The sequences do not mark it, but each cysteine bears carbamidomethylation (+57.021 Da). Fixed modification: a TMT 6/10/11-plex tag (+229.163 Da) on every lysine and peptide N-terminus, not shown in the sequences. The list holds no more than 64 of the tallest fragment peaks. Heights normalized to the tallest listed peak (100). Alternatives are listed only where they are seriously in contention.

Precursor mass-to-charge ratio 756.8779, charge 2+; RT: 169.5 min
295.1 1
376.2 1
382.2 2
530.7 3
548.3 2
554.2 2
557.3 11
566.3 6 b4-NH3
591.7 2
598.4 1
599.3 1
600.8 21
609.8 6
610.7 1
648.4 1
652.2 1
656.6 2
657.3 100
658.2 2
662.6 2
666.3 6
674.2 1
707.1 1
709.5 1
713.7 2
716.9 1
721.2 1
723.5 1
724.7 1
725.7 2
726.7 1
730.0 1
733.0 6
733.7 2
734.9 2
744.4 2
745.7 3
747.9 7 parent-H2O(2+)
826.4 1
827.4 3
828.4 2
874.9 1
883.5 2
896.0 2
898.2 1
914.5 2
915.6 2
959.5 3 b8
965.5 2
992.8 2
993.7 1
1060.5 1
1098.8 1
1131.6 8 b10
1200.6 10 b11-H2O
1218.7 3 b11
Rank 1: AQGPDGGFTASIY (75%)
Neutral mass: 1511.741 Da

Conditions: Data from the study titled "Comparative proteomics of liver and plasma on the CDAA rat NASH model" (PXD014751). The sample was taken from Rattus norvegicus. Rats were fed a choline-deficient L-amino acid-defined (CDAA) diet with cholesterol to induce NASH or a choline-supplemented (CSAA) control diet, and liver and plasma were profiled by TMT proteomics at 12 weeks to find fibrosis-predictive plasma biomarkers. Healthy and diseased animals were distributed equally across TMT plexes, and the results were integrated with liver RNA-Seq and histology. Experimental condition: strain: Han Wistar (RjHan:WI); time: 12 weeks on diet; diet: CDAA and CSAA animals mixed in one TMT plex. Proteolysis: trypsin. Acquisition details: instrument Orbitrap Fusion Lumos, fragmentation CID. Low-resolution MS/MS; allow 0.5 m/z on fragment masses.